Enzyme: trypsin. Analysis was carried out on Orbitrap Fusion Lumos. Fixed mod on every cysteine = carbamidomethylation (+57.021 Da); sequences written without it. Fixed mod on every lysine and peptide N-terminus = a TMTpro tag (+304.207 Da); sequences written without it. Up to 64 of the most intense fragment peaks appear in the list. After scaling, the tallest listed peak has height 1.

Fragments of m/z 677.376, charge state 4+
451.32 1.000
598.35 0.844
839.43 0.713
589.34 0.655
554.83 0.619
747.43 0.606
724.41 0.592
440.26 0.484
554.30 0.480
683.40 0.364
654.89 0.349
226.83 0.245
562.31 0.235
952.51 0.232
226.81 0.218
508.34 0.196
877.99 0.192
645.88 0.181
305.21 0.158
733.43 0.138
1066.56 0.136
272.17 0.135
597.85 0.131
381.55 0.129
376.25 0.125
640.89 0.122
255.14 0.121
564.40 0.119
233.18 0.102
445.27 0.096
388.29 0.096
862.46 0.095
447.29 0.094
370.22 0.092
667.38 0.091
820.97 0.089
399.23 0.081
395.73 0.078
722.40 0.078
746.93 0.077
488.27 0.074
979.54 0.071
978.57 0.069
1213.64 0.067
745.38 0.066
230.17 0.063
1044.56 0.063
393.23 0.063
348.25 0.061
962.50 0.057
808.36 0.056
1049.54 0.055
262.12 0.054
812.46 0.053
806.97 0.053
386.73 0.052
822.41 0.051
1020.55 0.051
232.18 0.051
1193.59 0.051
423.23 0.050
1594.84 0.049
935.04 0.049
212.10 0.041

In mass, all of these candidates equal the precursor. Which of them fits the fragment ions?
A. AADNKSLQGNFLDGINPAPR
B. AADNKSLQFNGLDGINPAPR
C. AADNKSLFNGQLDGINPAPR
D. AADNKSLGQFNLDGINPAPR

Answer: D
b and y ions that find a matching peak: 17 for A, 15 for B, 15 for C and 20 for D.

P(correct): 99%
Fragment matches: 272.17 y2, 440.26 y4, 554.30 y5, 667.38 y6, 724.41 y7, 839.43 y8, 952.51 y9, 1066.56 y10, 1213.64 y11, 376.25 b1, 447.29 b2, 562.31 b3, 554.83 b5(2+), 598.35 b6(2+), 654.89 b7(2+), 683.40 b8(2+), 747.43 b9(2+), 820.97 b10(2+), 877.99 b11(2+), 1020.55 b14(2+), 255.14 y2-NH3, 423.23 y4-NH3, 822.41 y8-NH3, 1049.54 y10-NH3, 589.34 b6-H2O(2+), 645.88 b7-H2O(2+), 812.46 b10-NH3(2+), 348.25 a1, 212.10 int. NP, 262.12 int. FN, 305.21 cleaved tag